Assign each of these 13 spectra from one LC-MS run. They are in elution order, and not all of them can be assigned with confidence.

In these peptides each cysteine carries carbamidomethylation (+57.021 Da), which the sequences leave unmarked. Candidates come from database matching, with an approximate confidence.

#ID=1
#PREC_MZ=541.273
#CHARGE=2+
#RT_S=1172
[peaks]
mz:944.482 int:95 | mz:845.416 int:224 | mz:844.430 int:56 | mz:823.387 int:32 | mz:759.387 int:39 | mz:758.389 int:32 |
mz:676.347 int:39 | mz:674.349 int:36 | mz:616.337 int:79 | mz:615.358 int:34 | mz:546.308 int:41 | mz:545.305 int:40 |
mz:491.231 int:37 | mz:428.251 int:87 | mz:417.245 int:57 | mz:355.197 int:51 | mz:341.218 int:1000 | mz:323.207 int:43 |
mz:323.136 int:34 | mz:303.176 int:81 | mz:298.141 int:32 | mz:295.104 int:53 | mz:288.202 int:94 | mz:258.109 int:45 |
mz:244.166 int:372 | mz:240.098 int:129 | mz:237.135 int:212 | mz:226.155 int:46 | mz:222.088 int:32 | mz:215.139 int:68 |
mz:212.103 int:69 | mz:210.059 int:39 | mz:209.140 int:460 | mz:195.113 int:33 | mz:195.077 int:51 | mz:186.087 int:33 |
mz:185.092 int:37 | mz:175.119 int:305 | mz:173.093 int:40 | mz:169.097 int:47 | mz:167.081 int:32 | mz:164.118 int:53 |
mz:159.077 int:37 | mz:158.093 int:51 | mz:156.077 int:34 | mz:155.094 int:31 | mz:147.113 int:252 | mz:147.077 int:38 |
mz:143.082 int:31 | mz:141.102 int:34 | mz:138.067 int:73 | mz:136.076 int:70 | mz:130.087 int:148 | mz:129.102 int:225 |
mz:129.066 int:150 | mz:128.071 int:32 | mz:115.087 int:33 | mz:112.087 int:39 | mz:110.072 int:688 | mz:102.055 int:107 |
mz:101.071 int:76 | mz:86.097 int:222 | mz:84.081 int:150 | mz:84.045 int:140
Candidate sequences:
- HVN[+0.9840]DLAQQR (prob. 0.60)
- HVNDLAQ[+0.9840]QR (prob. 0.35)
The site of the modification is ambiguous.
Fragment assignments under the best match:
110.072 → Imm-H
209.140 → a2
175.119 → y1
845.416 → y7
86.097 → Imm-L/I
237.135 → b2
84.045 → Imm-Q-NH3
944.482 → y8
303.176 → y2
101.071 → Imm-Q
158.093 → y1-NH3
112.087 → Imm-R-NH3
615.358 → y5

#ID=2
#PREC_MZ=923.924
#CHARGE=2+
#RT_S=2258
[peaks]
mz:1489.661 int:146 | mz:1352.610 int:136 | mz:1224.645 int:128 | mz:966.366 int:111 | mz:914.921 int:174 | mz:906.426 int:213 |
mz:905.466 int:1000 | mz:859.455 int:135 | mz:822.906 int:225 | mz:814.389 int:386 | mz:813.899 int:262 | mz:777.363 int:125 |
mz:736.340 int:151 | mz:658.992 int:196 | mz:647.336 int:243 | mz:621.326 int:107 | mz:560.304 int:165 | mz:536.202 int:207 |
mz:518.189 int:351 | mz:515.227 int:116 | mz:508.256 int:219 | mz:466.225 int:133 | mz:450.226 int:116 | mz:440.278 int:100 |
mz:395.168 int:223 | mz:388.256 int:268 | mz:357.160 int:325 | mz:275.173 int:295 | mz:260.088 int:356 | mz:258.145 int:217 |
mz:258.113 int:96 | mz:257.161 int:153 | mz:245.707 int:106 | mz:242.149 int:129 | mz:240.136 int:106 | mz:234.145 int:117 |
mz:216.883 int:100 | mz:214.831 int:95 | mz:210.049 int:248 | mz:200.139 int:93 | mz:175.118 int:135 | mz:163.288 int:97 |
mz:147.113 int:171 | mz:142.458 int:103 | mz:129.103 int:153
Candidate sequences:
- CPVHSSALEENATESSK with an M+1 precursor (prob. 0.80)
Fragment assignments:
357.160 → b3
914.921 → p-NH3 2+
147.113 → y1
129.103 → y1-H2O
736.340 → y7
1489.661 → y14
1352.610 → y13
234.145 → y2
450.226 → y4

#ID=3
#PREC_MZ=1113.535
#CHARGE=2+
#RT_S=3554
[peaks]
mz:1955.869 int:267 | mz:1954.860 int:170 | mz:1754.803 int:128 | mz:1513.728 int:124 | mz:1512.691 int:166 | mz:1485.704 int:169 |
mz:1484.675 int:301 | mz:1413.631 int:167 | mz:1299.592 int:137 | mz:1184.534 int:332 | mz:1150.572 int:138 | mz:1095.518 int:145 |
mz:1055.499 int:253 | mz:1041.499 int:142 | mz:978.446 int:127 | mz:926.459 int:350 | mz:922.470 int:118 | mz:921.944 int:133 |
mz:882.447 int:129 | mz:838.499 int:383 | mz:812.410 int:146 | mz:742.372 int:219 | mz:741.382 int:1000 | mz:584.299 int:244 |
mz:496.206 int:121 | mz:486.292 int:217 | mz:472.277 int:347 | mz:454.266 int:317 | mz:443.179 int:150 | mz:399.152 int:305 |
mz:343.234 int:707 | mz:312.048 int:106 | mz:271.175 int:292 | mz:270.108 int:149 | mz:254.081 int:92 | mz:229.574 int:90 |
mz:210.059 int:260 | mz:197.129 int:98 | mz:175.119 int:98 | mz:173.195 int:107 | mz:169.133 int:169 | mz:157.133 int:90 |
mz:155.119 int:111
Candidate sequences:
- KAAPTDETNIEEGGAPGDEPVK with an M+1 precursor (prob. 0.90)
Elemental formula: C93H149N25O38
Fragment assignments:
741.382 → y7
343.234 → y3
926.459 → y10
472.277 → y4
1184.534 → y12
454.266 → y4-H2O
399.152 → internal PGDE
1484.675 → b15
271.175 → b3
1955.869 → y19 M+1
1055.499 → y11
584.299 → b6
1954.860 → y19
169.133 → internal PV-CO
1413.631 → b14
1512.691 → y15
270.108 → internal PGD
812.410 → y8
1041.499 → b10
1299.592 → b12
197.129 → internal PV

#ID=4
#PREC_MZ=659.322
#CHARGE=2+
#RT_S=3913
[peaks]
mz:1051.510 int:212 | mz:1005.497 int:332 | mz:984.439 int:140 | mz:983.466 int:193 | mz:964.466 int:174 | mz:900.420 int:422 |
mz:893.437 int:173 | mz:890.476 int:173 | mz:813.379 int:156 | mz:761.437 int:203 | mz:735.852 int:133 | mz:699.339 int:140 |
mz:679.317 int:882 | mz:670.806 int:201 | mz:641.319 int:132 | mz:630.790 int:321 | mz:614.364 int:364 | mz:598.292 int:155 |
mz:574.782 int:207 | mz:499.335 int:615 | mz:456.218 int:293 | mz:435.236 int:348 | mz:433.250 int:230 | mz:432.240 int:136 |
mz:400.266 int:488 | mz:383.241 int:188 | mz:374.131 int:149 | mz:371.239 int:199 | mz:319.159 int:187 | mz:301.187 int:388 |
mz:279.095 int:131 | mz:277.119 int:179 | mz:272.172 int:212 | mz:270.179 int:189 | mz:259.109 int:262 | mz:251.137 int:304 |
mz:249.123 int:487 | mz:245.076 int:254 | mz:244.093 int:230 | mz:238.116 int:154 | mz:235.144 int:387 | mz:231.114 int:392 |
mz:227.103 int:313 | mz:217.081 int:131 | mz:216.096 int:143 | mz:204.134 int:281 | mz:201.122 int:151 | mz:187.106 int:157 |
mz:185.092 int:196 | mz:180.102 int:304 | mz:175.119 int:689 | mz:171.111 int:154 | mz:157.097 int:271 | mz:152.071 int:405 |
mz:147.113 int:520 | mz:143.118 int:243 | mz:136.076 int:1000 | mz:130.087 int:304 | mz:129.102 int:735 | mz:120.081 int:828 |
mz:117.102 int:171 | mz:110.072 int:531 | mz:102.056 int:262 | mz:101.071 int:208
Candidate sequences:
- GVIM[+15.9949]SNTYPYR with an M+1 precursor (prob. 0.99)
Elemental formula: C58H89N15O18S
Fragment assignments:
136.076 → Imm-Y
129.102 → a2
175.119 → y1
900.420 → y7
435.236 → y3
157.097 → b2
270.179 → b3
813.379 → y6
598.292 → y4
699.339 → y5

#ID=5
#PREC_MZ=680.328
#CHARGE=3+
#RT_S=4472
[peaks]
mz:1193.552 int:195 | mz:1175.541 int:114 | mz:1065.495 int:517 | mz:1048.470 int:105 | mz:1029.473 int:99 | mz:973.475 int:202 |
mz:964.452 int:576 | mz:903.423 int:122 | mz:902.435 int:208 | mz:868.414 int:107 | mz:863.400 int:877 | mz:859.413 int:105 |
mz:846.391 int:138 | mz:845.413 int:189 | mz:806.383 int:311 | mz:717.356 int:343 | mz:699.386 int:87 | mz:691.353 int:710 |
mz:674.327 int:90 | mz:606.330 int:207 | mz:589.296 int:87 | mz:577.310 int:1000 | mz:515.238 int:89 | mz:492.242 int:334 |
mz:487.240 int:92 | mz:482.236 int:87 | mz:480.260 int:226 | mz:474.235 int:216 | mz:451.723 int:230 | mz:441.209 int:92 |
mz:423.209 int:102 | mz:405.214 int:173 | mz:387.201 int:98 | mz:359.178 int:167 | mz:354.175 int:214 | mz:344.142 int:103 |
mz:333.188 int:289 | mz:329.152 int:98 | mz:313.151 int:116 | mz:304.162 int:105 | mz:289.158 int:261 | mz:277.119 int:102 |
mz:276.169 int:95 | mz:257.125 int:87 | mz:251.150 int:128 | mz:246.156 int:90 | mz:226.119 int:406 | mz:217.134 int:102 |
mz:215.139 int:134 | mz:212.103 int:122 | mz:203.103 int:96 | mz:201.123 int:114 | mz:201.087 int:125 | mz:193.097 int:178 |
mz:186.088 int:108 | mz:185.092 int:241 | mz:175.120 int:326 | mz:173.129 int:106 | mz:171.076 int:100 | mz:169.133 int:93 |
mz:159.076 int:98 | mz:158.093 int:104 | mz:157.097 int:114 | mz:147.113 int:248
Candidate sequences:
- KFESPQQGATTGDNPFSAR with an M+1 precursor (prob. 0.99)
Elemental formula: C87H132N26O31
Fragment assignments:
577.310 → y5
863.400 → y8
691.353 → y6
964.452 → y9
1065.495 → y10
226.119 → internal PQ
717.356 → b6
492.242 → b4
175.120 → y1
806.383 → y7
333.188 → y3
289.158 → y5 2+
185.092 → internal SP
451.723 → b8 2+
480.260 → y4
474.235 → b4-H2O
354.175 → internal PQQ
902.435 → b8
973.475 → b9
1193.552 → y12
845.413 → b7
405.214 → b3
359.178 → b6 2+
212.103 → internal NP
313.151 → internal SPQ
157.097 → internal SP-CO
1175.541 → y12-H2O
186.088 → internal QG
1048.470 → y10-NH3
158.093 → y1-NH3
277.119 → internal FE
423.209 → b7 2+
387.201 → b3-H2O
159.076 → internal TG
203.103 → internal TT
276.169 → b2
441.209 → internal SPQQ
487.240 → b9 2+
246.156 → y2
674.327 → p-NH3 3+
482.236 → internal PQQGA
589.296 → b5
257.125 → internal QQ

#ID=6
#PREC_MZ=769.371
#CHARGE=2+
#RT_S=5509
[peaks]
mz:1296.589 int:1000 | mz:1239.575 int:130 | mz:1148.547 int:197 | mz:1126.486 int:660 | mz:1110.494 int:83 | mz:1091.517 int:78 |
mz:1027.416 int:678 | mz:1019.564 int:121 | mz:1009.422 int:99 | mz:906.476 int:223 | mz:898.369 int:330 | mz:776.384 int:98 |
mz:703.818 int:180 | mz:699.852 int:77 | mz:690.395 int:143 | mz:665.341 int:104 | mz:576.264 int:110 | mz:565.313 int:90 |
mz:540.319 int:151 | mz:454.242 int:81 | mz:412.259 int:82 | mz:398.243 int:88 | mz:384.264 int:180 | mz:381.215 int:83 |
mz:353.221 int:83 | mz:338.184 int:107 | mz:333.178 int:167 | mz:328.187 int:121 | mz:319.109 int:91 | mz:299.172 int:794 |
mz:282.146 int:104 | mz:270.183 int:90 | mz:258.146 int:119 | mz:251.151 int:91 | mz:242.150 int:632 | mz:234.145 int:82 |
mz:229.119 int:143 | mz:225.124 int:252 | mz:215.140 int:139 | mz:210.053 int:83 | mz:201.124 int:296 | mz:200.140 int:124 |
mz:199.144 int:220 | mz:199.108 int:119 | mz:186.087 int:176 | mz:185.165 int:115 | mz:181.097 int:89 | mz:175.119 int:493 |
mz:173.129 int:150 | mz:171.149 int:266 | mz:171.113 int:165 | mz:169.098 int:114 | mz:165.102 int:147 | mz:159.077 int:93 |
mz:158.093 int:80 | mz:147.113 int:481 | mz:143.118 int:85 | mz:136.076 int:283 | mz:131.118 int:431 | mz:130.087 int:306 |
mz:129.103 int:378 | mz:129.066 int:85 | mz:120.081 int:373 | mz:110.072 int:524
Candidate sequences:
- IQGLVEEGCN[+0.9840]VYR (prob. 0.90)
Elemental formula: C65H104N18O23S
Fragment assignments:
1296.589 → y11
299.172 → b3
1027.416 → y8
1126.486 → y9
242.150 → b2
175.119 → y1
898.369 → y7
201.124 → internal VE-CO
136.076 → Imm-Y
225.124 → b2-NH3
384.264 → a4
703.818 → y12-H2O 2+
186.087 → internal QG
171.113 → internal GL
229.119 → internal VE
1239.575 → y10
338.184 → y2
282.146 → b3-NH3
270.183 → internal GLV
398.243 → internal QGLV
143.118 → internal GL-CO
412.259 → b4
158.093 → y1-NH3

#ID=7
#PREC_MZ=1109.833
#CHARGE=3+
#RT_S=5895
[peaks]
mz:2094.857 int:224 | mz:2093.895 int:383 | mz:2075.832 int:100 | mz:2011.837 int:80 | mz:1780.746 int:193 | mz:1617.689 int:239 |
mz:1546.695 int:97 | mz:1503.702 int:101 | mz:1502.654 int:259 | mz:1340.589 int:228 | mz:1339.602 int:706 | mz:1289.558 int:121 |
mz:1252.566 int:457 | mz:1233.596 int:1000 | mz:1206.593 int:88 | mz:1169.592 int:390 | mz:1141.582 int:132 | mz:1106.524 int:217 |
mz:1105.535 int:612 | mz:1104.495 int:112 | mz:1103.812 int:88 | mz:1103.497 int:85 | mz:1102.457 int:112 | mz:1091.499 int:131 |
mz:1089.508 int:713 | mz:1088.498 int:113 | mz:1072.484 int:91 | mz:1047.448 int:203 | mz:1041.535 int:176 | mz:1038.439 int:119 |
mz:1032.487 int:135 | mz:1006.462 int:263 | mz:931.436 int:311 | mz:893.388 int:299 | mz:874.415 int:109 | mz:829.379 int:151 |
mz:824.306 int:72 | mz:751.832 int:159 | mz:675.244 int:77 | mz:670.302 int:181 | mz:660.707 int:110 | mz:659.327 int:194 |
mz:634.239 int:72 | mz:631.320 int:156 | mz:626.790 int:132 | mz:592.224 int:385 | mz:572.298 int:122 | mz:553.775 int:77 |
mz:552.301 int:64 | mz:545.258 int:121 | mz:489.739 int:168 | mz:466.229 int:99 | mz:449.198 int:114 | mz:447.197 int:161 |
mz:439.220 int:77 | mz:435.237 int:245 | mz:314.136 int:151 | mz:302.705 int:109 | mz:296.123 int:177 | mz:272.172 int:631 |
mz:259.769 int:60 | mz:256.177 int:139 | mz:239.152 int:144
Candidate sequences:
- VRPYDM[+15.9949]DIVQPSEYDYSYGTGSQSHYPR with an M+1 precursor (prob. 0.95)
Elemental formula: C146H208N38O50S
Fragment assignments:
1233.596 → b10
1089.508 → y10
1339.602 → y12
272.172 → y2
1105.535 → b9
1252.566 → y11
1169.592 → b10-CH4SO
592.224 → internal PSEYD
2093.895 → y18
931.436 → y8
893.388 → b7
1006.462 → b8
1502.654 → y13
435.237 → y3
1617.689 → y14
1047.448 → y18 2+
659.327 → y5
1780.746 → y15
670.302 → y12 2+
296.123 → internal PSE-H2O
1041.535 → b9-CH4SO
447.197 → b7 2+
751.832 → y13 2+
631.320 → b5
314.136 → internal PSE
829.379 → b7-CH4SO
239.152 → b2-NH3
256.177 → b2
1032.487 → y9
626.790 → y11 2+
572.298 → y4
545.258 → y10 2+
1038.439 → y18-H2O 2+
1088.498 → b9-NH3
1102.457 → y19-H2O 2+
874.415 → y7
466.229 → y8 2+
1546.695 → b13
1072.484 → y10-NH3
1103.812 → p-NH3 3+
1103.497 → p-H2O 3+

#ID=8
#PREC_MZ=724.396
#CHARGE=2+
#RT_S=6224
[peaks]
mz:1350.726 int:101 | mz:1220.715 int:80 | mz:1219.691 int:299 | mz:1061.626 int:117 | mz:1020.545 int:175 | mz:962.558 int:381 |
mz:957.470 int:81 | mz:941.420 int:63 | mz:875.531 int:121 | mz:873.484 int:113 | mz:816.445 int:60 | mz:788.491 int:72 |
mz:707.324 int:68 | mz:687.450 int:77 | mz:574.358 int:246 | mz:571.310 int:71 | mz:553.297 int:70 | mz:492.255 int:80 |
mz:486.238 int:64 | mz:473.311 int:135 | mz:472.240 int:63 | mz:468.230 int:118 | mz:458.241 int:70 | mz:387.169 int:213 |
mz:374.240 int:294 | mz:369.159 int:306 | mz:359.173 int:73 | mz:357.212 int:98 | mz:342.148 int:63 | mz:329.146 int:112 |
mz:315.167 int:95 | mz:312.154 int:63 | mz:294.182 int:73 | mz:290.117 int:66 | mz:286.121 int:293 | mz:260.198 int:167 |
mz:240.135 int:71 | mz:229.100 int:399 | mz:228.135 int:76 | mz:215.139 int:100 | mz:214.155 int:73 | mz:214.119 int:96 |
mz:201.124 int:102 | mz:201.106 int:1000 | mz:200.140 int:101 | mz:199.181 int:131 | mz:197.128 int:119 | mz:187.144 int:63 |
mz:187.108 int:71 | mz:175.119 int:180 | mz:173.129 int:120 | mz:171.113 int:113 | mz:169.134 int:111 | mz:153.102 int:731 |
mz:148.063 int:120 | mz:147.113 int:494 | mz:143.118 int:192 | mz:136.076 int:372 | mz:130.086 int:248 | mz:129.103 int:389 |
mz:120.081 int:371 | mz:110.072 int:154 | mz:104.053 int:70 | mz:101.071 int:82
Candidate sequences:
- PMGTVSSTITVNIK (prob. 0.99)
Elemental formula: C62H110N16O21S
Fragment assignments:
201.106 → a2
147.113 → y1
229.100 → b2
129.103 → y1-H2O
962.558 → y9
369.159 → b4-H2O
1219.691 → y12
374.240 → y3
286.121 → b3
130.086 → y1-NH3
574.358 → y5
387.169 → b4
260.198 → y2
473.311 → y4
875.531 → y8
173.129 → internal TV-CO
197.128 → internal TI-H2O
468.230 → b5-H2O
1061.626 → y10
201.124 → internal TV
200.140 → internal NI-CO
1350.726 → y13
215.139 → internal TI
357.212 → y3-NH3
214.119 → internal VN
315.167 → internal TVN
957.470 → b10-H2O
687.450 → y6
228.135 → internal NI
359.173 → a4
788.491 → y7
187.108 → internal VS
104.053 → Imm-M
458.241 → a5
290.117 → internal MGT
486.238 → b5
187.144 → internal TI-CO

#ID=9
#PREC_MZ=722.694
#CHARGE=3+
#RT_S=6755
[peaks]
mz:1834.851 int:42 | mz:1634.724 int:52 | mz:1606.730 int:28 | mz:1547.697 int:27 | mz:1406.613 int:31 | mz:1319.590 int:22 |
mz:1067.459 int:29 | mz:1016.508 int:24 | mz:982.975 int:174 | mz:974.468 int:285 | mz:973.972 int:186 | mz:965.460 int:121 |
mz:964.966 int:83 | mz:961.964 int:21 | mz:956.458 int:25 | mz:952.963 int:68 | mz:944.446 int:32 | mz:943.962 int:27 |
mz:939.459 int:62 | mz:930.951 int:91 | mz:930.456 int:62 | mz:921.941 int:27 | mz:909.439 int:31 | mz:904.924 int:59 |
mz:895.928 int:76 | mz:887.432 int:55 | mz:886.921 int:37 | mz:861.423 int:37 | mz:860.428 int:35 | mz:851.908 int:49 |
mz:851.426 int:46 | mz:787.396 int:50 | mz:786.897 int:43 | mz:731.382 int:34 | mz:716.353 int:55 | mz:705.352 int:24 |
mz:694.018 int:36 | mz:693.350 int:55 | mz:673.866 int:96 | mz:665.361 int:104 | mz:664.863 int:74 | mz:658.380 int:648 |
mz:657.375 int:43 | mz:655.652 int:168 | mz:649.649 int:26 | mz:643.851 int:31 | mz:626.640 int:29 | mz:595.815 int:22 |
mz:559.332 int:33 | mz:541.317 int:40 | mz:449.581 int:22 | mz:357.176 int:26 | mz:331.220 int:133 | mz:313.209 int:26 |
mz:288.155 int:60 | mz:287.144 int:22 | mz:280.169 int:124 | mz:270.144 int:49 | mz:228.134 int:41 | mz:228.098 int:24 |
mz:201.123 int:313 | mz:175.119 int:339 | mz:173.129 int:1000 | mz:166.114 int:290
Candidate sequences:
- SLSSAEEDFRQLQDLDRR with an M+1 precursor (prob. 0.99)
Elemental formula: C89H145N29O34
Fragment assignments:
173.129 → a2
175.119 → y1
201.123 → b2
166.114 → y2 2+
974.468 → y16-NH3 2+
973.972 → y16-H2O 2+
982.975 → y16 2+
655.652 → y16 3+
331.220 → y2
280.169 → y4 2+
665.361 → y10-NH3 2+
673.866 → y10 2+
930.951 → y15-NH3 2+
664.863 → y10-H2O 2+
930.456 → y15-H2O 2+
939.459 → y15 2+
288.155 → b3
693.350 → y17 3+
887.432 → y14-NH3 2+
716.353 → p-H2O 3+
787.396 → y12-NH3 2+
851.908 → b15-NH3 2+
270.144 → b3-H2O
851.426 → y13-H2O 2+
786.897 → y12-H2O 2+
1834.851 → b16
541.317 → y4-H2O
731.382 → y11 2+
559.332 → y4
626.640 → y15 3+
1606.730 → b14
357.176 → b4-H2O
313.209 → y2-H2O

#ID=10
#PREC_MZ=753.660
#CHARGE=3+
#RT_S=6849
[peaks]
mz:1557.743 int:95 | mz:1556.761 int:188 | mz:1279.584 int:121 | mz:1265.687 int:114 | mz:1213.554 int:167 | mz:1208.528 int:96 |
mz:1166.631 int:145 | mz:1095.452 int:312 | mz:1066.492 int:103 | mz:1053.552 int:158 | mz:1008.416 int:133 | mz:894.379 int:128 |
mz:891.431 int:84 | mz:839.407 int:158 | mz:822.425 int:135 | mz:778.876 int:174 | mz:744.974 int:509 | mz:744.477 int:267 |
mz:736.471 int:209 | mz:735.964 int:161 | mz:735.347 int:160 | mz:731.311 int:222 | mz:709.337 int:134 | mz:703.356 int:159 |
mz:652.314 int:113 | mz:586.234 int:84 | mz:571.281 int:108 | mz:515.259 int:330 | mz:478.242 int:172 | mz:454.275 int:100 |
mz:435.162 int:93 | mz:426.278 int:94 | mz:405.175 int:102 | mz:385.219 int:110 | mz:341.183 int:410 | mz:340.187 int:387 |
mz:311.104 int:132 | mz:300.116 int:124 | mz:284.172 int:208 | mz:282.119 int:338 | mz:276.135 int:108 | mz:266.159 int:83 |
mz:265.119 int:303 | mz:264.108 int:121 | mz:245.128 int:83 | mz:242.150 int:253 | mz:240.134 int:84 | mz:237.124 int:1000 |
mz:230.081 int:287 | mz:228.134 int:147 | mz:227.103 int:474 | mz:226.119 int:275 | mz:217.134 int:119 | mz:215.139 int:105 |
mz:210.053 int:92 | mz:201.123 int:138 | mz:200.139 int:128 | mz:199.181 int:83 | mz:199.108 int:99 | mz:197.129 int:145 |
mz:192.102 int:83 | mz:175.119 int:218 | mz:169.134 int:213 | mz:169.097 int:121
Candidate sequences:
- TYYM[+15.9949]FQEALSNYCDATHK with an M+1 precursor (prob. 0.99)
Elemental formula: C99H140N24O33S2
Fragment assignments:
237.124 → a2
1095.452 → y9
265.119 → b2
731.311 → y6
284.172 → y2
1008.416 → y8
894.379 → y7
1279.584 → y11
385.219 → y3
571.281 → y5
405.175 → internal FQE
1208.528 → y10
586.234 → internal YM[+15.9949]FQ
266.159 → y2-H2O

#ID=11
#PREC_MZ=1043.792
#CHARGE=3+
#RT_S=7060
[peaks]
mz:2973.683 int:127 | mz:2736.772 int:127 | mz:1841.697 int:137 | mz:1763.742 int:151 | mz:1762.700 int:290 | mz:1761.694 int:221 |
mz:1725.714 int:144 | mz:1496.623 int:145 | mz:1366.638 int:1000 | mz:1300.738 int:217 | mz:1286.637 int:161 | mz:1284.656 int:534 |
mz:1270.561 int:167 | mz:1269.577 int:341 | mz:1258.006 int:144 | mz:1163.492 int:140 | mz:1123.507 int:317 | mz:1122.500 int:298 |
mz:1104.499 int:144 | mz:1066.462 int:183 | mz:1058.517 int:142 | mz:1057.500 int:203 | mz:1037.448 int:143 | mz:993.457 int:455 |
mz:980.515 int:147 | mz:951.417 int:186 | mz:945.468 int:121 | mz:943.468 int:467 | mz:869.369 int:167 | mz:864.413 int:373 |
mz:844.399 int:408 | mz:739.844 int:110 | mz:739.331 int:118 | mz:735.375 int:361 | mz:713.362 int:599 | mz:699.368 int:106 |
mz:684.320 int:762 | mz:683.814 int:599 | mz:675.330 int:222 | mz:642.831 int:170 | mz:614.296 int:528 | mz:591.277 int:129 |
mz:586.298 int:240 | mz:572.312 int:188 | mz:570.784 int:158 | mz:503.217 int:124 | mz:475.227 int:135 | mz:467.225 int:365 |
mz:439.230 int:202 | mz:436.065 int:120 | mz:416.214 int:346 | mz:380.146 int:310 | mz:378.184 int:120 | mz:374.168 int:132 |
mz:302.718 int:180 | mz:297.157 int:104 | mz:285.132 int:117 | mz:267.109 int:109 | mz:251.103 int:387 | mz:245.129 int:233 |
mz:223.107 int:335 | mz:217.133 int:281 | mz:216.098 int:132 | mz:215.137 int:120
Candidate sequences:
- LSEHFVMVNTEDDDEPFEEEYRPDGK with an M+2 precursor (prob. 0.98)
Elemental formula: C135H195N33O51S
Fragment assignments:
1366.638 → y11
684.320 → y11 2+ M+1
683.814 → y11 2+
713.362 → b6
614.296 → b5
943.468 → b8
993.457 → y8
844.399 → b7
864.413 → y7
467.225 → b4
735.375 → y6
416.214 → y4
1269.577 → y10
1123.507 → y9 M+1
1122.500 → y9
1762.700 → b15 M+1
217.133 → internal PF-CO
586.298 → a5
245.129 → internal PF
1761.694 → b15
1057.500 → b9
439.230 → a4
572.312 → y5
1270.561 → b11-NH3
570.784 → b10-H2O 2+
1725.714 → y14
1104.499 → y9-H2O
1037.448 → p-NH3 3+
374.168 → internal EPF
216.098 → internal NT
378.184 → internal FVM
739.331 → y12-H2O 2+
285.132 → internal HF
267.109 → internal EH

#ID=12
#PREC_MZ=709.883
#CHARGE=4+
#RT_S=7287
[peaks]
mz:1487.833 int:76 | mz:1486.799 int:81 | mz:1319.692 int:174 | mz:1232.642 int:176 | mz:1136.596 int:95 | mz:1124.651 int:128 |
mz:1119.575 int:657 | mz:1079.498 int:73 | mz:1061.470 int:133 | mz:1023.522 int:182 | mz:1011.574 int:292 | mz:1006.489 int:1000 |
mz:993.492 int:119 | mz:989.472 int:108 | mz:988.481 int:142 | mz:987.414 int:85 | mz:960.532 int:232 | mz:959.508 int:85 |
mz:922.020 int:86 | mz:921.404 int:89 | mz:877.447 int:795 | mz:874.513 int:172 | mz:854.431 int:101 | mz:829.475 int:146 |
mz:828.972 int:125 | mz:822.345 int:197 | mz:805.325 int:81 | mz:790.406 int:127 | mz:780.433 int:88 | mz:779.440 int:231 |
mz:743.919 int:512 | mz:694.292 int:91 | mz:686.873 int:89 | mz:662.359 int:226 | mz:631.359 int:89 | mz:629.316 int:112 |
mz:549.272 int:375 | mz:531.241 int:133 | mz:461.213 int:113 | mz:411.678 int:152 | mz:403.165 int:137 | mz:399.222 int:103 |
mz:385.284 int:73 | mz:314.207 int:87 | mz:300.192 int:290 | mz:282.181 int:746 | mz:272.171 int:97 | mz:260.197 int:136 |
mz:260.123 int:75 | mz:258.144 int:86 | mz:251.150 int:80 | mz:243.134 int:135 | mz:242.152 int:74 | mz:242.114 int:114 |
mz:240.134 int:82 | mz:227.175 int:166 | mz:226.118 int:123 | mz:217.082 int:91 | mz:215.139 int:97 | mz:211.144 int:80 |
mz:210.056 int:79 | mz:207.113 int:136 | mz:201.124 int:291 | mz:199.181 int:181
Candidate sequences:
- NNNDHVQVASVVAPQHLHYLVNLPR with an M+2 precursor (prob. 0.90)
Elemental formula: C125H196N40O36
Fragment assignments:
743.919 → y12 2+
1011.574 → y8
779.440 → y13 2+
822.345 → b7
874.513 → y7
411.678 → b7 2+
829.475 → y14 2+ M+1
403.165 → b7-NH3 2+
531.241 → b10-H2O 2+
1061.470 → b10-H2O
1124.651 → y9
828.972 → y14 2+
461.213 → b8 2+
272.171 → y2
694.292 → b6
921.404 → b8
686.873 → y11-NH3 2+
631.359 → y10 2+
258.144 → internal VAS
922.020 → y16 2+
240.134 → internal VAS-H2O
805.325 → b7-NH3
1079.498 → b10

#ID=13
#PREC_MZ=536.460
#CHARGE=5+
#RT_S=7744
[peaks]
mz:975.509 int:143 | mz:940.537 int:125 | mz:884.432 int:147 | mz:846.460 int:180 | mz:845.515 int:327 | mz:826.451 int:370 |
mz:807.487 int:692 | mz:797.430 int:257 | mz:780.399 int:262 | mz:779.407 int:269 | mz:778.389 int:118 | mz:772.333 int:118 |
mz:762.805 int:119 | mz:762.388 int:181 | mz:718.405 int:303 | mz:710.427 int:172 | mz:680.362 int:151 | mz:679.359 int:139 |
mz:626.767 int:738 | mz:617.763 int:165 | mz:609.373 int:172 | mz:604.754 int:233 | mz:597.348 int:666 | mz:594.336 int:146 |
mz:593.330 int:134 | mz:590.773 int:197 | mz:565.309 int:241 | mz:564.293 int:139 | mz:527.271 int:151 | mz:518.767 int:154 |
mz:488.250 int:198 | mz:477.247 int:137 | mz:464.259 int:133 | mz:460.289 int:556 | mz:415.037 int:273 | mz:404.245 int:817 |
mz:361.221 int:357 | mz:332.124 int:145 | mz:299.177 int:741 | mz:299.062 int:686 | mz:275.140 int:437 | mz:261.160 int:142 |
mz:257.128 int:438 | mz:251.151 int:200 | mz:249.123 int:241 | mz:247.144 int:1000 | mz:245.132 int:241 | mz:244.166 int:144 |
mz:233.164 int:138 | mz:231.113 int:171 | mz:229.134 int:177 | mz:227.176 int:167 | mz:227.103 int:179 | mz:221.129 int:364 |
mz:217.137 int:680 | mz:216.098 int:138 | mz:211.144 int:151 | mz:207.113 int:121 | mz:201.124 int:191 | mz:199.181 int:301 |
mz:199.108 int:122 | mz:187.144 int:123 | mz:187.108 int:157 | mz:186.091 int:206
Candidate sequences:
- FTVNLHTNTADFSGNDVPLHVSVR + a calcium ion in place of two protons (+37.947 Da) (site open) (prob. 0.40)
Fragment assignments:
404.245 → y7 2+
299.177 → y5 2+
626.767 → b11 2+
807.487 → y7
597.348 → y5
460.289 → y4
221.129 → a2
361.221 → y3
249.123 → b2
710.427 → y6
231.113 → b2-H2O
617.763 → b11-H2O 2+
464.259 → internal VNLH
772.333 → b14 2+

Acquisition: Species in the dataset: Caenorhabditis elegans and Homo sapiens. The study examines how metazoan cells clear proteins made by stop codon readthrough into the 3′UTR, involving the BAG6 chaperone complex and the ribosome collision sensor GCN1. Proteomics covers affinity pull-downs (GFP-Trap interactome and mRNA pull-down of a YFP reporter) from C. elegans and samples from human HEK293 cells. The protease used was trypsin. Measured on Q Exactive HF (HCD).